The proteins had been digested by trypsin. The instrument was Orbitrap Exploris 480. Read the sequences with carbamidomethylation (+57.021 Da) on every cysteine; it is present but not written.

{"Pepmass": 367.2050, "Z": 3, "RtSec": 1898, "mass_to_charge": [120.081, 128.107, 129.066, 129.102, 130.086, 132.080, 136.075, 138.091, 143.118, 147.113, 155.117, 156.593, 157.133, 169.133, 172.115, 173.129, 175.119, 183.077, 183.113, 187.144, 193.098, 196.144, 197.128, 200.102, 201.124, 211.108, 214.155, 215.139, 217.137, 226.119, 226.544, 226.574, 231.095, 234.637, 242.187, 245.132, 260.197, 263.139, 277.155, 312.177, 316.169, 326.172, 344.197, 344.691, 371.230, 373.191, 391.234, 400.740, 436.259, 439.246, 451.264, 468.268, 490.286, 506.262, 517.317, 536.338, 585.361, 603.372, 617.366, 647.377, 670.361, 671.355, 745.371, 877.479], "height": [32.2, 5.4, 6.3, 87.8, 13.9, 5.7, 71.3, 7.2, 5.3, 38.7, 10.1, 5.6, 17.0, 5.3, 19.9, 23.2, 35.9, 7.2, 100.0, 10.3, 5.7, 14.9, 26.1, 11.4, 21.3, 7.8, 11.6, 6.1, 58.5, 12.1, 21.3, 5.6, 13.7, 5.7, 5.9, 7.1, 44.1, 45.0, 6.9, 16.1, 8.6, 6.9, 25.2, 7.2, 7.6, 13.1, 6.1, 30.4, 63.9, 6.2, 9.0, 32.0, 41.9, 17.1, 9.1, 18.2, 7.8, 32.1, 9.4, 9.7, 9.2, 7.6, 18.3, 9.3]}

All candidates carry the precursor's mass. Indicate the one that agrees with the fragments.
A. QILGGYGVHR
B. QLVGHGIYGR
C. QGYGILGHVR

A, peptide QILGGYGVHR.

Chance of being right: 99%
Labelled peaks:
ion	m/z
immonium Y	136.075
y2++	156.593
y1	175.119
a2	214.155
y4++	234.637
y2	312.177
y5++	316.169
y7++	373.191
b5-H2O	451.264
y4	468.268
b7-H2O	671.355
y7	745.371